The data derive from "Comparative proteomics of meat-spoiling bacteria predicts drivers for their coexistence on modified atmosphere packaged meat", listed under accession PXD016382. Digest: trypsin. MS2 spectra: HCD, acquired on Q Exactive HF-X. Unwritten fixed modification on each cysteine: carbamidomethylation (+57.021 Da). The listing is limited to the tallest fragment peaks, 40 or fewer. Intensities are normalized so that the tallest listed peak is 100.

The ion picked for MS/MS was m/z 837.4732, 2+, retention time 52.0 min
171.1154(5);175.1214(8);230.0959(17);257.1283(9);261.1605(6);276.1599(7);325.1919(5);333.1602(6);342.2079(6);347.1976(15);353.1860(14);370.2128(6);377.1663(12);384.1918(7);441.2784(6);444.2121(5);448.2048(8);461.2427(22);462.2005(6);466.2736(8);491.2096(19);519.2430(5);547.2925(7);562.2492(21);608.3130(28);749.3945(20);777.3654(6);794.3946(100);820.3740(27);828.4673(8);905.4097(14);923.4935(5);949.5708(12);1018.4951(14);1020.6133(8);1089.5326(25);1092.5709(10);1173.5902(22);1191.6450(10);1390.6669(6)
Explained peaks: 257.13 b2 | 261.16 y2 | 353.19 b3-NH3 | 370.21 b3 | 466.27 b4-NH3 | 749.39 y6 | 828.47 parent-H2O++ | 1092.57 y9 | 1191.65 y10
Assignment: QQIIVTEIPYEVNK [good, 90%]
Chemical formula: C76H124N18O24; Theoretical neutral mass: 1672.9036 Da; Precursor error: +16.9 ppm; Matched intensity: 17%; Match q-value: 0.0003; Protein match: DNA topoisomerase 4 subunit A (parC, A0A1D2L5Y2); Residues: 255-268; Residues whose order the peaks leave open: T6-I8, P9-V12, N13-K14
Probable second peptide in the scan: GLIDSVALNEDGSIDR [z=2] - 171.12 b2 | 175.12 y1 | 547.29 y5 | 905.41 y8 | 1018.50 y9 | 1089.53 y10 | 1390.67 y13